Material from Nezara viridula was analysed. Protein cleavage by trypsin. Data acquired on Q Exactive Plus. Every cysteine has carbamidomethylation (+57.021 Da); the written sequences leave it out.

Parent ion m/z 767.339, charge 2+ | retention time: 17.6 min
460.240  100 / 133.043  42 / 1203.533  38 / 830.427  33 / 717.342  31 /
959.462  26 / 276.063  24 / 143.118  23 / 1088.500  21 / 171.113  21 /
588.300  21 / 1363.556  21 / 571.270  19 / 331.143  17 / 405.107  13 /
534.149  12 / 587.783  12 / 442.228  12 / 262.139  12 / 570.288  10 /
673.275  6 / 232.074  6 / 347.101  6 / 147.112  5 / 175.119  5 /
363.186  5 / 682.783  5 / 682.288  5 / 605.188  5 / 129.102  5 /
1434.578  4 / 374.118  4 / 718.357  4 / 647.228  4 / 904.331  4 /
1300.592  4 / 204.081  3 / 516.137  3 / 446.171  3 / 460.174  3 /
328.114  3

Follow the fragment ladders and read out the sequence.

The precursor at m/z 767.339 with charge 2+ has a neutral mass of 1532.663 Da.

We read the y series from the C-terminus, starting from water plus a proton (19.018):
y1 147.112: +128.094 = K
y2 262.139: +115.027 = D
y3 363.186: +101.047 = T
y4 460.240: +97.054 = P
y5 588.300: +128.060 = Q
y6 717.342: +129.042 = E
y7 830.427: +113.085 = L/I
y8 959.462: +129.035 = E
y9 1088.500: +129.038 = E
y10 1203.533: +115.033 = D
y11 1363.556: +160.023 = C(+57.02)
MH+ exceeds the last y ion by 170.11, corresponding to a gap consistent with A + V, or G + L/I

Stepping through the b ions from the N-terminus, beginning from a proton (1.007):
b2 171.113: +170.106 = a gap consistent with A + V, or G + L/I
b3 331.143: +160.030 = C(+57.02)
b4 446.171: +115.028 = D

Putting the steps together: <gap 170.106>CDEELEQPTDK. This is not a full sequence. L = Leu or Ile.

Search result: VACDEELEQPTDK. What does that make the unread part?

The gap of 170.106 is VA, calculated 170.106.
Its calculated mass is 1532.666 Da, and the precursor gives 1532.663.

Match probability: 99%
What each peak is:
y4 460.240
immonium C(cam) 133.043
y10 1203.533
y7 830.427
y6 717.342
y8 959.462
internal CD 276.063
a2 143.118
y9 1088.500
b2 171.113
y5 588.300
y11 1363.556
y5-17 571.270
b3 331.143
internal CDE 405.107
internal CDEE 534.149
y4-18 442.228
y2 262.139
y5-18 570.288
y11-18^2 673.275
internal AC 232.074
internal ACD 347.101
y1 147.112
y3 363.186
y11^2 682.288
y1-18 129.102
internal DEE 374.118
internal AC-28 204.081
b4 446.171